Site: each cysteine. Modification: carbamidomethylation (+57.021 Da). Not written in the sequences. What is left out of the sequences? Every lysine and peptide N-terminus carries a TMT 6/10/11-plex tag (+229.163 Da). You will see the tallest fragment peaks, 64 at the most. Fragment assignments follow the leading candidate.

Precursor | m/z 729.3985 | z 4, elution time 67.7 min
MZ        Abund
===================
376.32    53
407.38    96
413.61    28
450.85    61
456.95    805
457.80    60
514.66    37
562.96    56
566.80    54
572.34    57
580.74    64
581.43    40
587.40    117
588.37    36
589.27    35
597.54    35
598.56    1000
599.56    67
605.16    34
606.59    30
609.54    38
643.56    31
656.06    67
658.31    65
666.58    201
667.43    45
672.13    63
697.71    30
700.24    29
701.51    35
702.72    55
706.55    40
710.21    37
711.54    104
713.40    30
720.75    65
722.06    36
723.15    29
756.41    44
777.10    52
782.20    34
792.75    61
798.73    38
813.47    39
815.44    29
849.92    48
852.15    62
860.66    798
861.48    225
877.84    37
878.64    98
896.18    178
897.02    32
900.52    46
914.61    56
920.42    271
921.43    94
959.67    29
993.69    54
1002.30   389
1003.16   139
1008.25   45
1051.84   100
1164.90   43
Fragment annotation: 376.32 y1, 572.34 y3, 456.95 y6²⁺, 598.56 y9²⁺, 656.06 y10²⁺, 959.67 y15²⁺, 1008.25 y16²⁺, 1051.84 y17²⁺, 587.40 b1, 813.47 b3, 407.38 b3²⁺, 900.52 b4, 860.66 b11²⁺, 896.18 b12²⁺, 1002.30 b14²⁺, 711.54 y4-NH3, 588.37 b1 M+1
Candidate peptides:
1. KPESPYGNLCDAPDSPRPVK - confident
Precursor error: +0.7 ppm; Explained intensity: 58%; Protein: A-kinase anchor protein 11 (AKAP11, Q9UKA4); Protein positions: 419-438; Protein's organism: Homo sapiens; Neutral mass: 2913.565 Da

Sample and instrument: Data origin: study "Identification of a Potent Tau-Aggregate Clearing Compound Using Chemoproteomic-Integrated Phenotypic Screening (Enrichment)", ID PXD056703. Sample origin: Homo sapiens. The sample: strain: SH-SY5Y; material: cell lysate; extract: streptavidin enrichment of probe-labelled proteins. Enzymatic digestion was performed using trypsin. Data were collected with CID fragmentation on Orbitrap Fusion Lumos. Fragment m/z values are accurate only to about 0.5.